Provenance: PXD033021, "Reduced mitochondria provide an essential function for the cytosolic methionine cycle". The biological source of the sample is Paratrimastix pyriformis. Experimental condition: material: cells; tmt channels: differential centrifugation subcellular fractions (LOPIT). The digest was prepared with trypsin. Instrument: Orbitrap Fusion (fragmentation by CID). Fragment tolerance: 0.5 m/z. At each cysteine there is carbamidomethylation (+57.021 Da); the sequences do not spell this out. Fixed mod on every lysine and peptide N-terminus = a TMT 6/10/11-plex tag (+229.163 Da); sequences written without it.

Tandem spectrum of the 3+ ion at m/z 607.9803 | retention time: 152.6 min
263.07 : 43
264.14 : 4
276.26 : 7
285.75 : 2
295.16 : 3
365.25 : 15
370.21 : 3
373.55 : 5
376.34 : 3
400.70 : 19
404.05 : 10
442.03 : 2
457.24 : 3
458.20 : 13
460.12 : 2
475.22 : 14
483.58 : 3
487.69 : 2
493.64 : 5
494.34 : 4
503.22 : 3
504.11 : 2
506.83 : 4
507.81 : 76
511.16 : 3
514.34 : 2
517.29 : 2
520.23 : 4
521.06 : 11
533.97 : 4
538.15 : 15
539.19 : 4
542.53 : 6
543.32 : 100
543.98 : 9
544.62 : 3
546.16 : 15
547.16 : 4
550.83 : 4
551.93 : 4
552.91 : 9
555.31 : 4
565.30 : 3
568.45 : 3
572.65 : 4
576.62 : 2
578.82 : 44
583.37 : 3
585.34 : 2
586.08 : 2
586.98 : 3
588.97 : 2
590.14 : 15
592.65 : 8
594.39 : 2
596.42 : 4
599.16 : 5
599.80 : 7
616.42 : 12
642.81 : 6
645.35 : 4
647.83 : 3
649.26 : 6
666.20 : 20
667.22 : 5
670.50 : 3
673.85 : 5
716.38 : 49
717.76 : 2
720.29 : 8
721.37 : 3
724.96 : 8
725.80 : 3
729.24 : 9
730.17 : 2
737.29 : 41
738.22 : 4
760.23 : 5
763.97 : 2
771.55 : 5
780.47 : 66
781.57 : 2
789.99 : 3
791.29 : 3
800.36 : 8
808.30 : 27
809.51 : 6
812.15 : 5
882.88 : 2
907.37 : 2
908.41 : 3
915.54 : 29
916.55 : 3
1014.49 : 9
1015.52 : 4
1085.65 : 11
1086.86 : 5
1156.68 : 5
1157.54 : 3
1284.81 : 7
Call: SADLLADVAAQM[+15.9949]QPF (99%)
Modified residues: oxidation on M12; Theoretical neutral mass: 1820.9181 Da; Precursor error: +0.5 ppm; Backbone bonds with an ion: 11 of 14; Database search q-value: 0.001; Species: Paratrimastix pyriformis; Observed mass: 1820.919 Da; Termini: one end was not made by the enzyme; Stretches of unproven order: S1-D3, P14-F15
Peak labels:
* 543.32 = b9++
* 507.81 = b8++
* 780.47 = b13++
* 716.38 = b12++
* 578.82 = b10++
* 263.07 = y2+
* 737.29 = y6+
* 915.54 = b7+
* 808.30 = y7+
* 666.20 = y5+
* 400.70 = b6++
* 365.25 = b5++
* 538.15 = y4+
* 475.22 = a3+
* 458.20 = b7++
* 616.42 = b4+
* 521.06 = y4-NH3+
* 1085.65 = b9+
* 729.24 = b5+
* 1014.49 = b8+
* 800.36 = b6+
* 720.29 = y6-NH3+
* 642.81 = b11++
* 667.22 = y5+ iso1
* 1156.68 = b10+
* 1015.52 = b8+ iso1
* 539.19 = y4+ iso1
* 738.22 = y6+ iso1
* 1157.54 = b10+ iso1
* 503.22 = b3+
* 916.55 = b7+ iso1
* 370.21 = b2-H2O+
* 721.37 = y6-NH3+ iso1
* 730.17 = b5+ iso1
* 907.37 = y8+